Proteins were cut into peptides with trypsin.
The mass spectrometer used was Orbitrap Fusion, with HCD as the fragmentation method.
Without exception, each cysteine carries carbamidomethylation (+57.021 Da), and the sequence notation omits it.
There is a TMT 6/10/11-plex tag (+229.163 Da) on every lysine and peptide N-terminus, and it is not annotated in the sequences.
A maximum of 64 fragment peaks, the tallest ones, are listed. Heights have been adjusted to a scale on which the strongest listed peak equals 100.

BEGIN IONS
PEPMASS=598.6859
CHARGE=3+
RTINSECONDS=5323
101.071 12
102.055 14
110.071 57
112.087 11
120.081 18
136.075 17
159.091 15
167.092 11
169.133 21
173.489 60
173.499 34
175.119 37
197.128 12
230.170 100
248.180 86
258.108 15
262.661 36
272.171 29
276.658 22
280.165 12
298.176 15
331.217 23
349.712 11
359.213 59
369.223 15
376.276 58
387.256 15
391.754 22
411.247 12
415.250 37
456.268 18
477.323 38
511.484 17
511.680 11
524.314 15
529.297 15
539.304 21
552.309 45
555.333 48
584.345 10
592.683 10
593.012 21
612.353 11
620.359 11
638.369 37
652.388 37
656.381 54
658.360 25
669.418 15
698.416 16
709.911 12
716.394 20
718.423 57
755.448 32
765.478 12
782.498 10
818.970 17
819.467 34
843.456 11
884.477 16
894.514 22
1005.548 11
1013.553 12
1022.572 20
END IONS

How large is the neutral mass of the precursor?
1793.036 Da; that is (m/z − 1.00728) times 3.

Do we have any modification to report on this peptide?
Nope.

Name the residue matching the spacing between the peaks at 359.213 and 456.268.
The residue mass of proline (P) is 97.053, which matches the gap of 97.055.

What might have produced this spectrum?
EPVTVQEILQRPR - very high

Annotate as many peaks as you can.
230.170: cleaved tag
359.213: b1
718.423: y12++
656.381: b4
555.333: b3
638.369: b4-H2O
652.388: y5-NH3
175.119: y1
755.448: b5
272.171: y2
331.217: a1
391.754: y6++
894.514: y7-NH3
539.304: y4-NH3
593.012: precursor-NH3+++
1022.572: y8-NH3
456.268: b2
298.176: internal PVT
669.418: y5
102.055: imm. E
765.478: y6-NH3
709.911: y12-NH3++
280.165: internal PVT-H2O
411.247: y3-NH3
101.071: imm. Q
620.359: y10++
112.087: imm. R-NH3
592.683: precursor-H2O+++
782.498: y6

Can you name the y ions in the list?
y1, y2, y5, y6, y10 and y12.

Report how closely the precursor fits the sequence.
Theoretical m/z 598.6860; mass error -0.2 ppm.